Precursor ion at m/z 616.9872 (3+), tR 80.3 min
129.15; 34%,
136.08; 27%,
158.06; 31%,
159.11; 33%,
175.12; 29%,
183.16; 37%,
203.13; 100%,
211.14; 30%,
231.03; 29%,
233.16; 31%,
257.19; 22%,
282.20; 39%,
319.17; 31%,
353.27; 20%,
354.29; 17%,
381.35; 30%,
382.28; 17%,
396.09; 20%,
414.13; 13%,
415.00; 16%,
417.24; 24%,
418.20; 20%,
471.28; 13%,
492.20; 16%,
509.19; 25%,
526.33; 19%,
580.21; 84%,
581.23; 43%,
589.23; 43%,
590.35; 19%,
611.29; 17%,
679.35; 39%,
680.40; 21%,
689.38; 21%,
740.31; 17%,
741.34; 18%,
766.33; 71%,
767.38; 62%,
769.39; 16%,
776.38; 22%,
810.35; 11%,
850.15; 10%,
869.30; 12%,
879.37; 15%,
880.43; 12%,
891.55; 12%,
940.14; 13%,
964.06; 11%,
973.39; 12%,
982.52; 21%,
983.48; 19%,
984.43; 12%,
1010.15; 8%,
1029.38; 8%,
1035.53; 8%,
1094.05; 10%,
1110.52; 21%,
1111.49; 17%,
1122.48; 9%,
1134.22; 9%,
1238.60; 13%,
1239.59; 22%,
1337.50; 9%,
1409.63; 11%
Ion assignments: 175.12 y1, 417.24 y3, 580.21 y4, 679.35 y5, 766.33 y6, 879.37 y7, 982.52 y8, 492.20 y8^2+, 1110.52 y9, 1238.60 y10, 1337.50 y11, 810.35 y14^2+, 231.03 b2, 611.29 b6, 158.06 y1-NH3, 203.13 a2, 136.08 imm(Y), 581.23 y4 isotope, 680.40 y5 isotope, 1111.49 y9 isotope
Peptide matches: {"MVPLAVQQCLSVYNQR": "confident"}
Monoisotopic mass: 1847.9386 Da | Precursor error: +0.6 ppm | Bonds covered: 11 of 15 | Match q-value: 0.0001 | Stretches of unproven order: M1-V2, P3-A5, N14-Q15

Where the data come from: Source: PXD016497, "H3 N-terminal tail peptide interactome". Biological source: Xenopus laevis. Sample conditions: material: egg extract; extract: biotinylated H3.3 N-terminal tail peptide pull-down, streptavidin beads. The peptides result from digestion with trypsin. Measured on Orbitrap Fusion (HCD). Fragments were measured at unit resolution, so match them within 0.5 m/z.